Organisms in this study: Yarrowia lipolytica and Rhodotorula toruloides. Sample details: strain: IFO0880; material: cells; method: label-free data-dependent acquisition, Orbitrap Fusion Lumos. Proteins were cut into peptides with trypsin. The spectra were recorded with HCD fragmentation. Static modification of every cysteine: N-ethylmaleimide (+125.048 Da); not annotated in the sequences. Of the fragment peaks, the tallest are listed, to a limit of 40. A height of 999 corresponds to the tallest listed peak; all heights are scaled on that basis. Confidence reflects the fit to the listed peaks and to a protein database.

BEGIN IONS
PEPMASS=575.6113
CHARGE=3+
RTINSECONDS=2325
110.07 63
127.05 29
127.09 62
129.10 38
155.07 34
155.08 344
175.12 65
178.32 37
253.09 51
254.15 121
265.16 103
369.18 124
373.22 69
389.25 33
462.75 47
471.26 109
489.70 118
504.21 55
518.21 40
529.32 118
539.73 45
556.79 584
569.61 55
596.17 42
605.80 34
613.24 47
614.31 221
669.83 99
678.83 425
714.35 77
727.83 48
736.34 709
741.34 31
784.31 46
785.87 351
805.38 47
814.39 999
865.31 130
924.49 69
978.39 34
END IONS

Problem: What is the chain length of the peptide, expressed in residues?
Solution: 16 residues long.

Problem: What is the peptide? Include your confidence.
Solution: PGVDEDGNPISDRPTR 99%

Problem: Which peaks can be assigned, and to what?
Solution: y15++ = 814.39; y13++ = 736.34; y10++ = 556.79; y12++ = 678.83; y14++ = 785.87; b2 = 155.08; y11++ = 614.31; b4 = 369.18; b3 = 254.15; y4 = 529.32; y8++ = 471.26; y4++ = 265.16; y12-H2O++ = 669.83; y6-NH3 = 714.35; y8-NH3 = 924.49; y3 = 373.22; y1 = 175.12; a2 = 127.09; precursor-H2O+++ = 569.61; y13-NH3++ = 727.83; y8-NH3++ = 462.75; y15-H2O++ = 805.38; b8 = 784.31; y11-NH3++ = 605.80

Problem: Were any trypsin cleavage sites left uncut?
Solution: Missed cleavages: none.

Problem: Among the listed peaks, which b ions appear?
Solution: b2, b3, b4 and b8.

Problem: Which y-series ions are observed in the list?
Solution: y1, y3, y4, y8, y10, y11, y12, y13, y14 and y15.